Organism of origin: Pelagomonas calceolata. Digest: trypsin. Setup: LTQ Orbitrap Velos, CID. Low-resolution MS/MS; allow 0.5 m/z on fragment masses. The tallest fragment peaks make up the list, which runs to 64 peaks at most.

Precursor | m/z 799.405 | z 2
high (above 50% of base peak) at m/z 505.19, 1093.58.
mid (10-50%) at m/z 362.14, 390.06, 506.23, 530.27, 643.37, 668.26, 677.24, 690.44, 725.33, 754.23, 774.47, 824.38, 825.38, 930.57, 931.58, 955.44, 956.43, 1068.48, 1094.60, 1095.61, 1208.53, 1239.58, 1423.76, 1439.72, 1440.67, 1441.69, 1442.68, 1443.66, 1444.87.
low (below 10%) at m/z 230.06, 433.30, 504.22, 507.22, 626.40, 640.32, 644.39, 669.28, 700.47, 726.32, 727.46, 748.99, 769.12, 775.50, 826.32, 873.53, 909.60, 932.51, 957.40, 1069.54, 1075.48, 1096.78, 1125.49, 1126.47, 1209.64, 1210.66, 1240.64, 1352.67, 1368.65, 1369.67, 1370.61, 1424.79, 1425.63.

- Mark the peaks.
  b2 505.19; y10 1093.58; y10 iso1 1094.60; b5 824.38; b6 955.44; b2 iso1 506.23; y9 930.57; b4 725.33; b6 iso1 956.43; b3 668.26; b11 1423.76; y11 1208.53; y7 774.47; y6 643.37; b1 390.06; b7 1068.48; a1 362.14; b5 iso1 825.38; b9 1239.58; y5 530.27; y9 iso1 931.58; b11 iso1 1424.79; b7 iso1 1069.54; y7 iso1 775.50; y11 iso1 1209.64; b3 iso1 669.28; b8 1125.49; y8 873.53; b9 iso1 1240.64; b10 1352.67; b4 iso1 726.32; y6 iso1 644.39; a3 640.32; b8 iso1 1126.47; y6-17 626.40; y10-18 1075.48

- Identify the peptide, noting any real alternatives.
  (+229.16)-C(+57.02)DYGVMLGNLAR
Estimated confidence: 0.99

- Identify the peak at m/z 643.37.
  The signal at m/z 643.37 is annotated y6: the last 6 residues (LGNLAR), charge 1+.